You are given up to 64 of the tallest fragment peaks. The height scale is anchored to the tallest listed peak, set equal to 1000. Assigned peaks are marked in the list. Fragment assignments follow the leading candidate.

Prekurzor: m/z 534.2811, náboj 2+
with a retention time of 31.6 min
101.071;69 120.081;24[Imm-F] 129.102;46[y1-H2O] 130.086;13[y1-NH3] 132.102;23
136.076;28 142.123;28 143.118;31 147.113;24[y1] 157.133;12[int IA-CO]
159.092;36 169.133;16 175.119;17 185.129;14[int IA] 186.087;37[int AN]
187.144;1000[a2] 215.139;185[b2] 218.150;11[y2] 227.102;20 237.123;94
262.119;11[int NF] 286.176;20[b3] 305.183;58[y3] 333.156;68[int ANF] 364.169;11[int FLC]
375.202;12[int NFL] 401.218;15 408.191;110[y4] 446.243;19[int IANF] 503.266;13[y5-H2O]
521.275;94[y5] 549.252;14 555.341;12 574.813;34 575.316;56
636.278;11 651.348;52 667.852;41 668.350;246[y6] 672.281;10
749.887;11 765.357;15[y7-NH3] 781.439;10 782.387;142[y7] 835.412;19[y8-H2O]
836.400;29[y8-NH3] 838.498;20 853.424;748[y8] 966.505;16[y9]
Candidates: {"TIANFLCSAK": "high"}
PTMs: none
Elemental formula: C47H78N12O14S
Precursor mass error: -0.4 ppm
Share of listed intensity explained: 82%
Cleavages seen: 9 of 9
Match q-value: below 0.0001
Source protein: Lipid A biosynthesis acyltransferase (Amuc_1541, B2ULH5)
Position in protein: 69-78
Taxon: Akkermansia muciniphila
Precursor neutral mass: 1066.548 Da

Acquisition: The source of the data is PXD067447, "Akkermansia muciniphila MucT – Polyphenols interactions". organism=Akkermansia muciniphila ATCC BAA-835. Recorded for this sample: strain: MucT (ATCC BAA-835); material: cells; medium: basal medium; treatment: vehicle control; time: 21 h. Enzyme: trypsin. Instrument: Orbitrap Exploris 480 (fragmentation by HCD).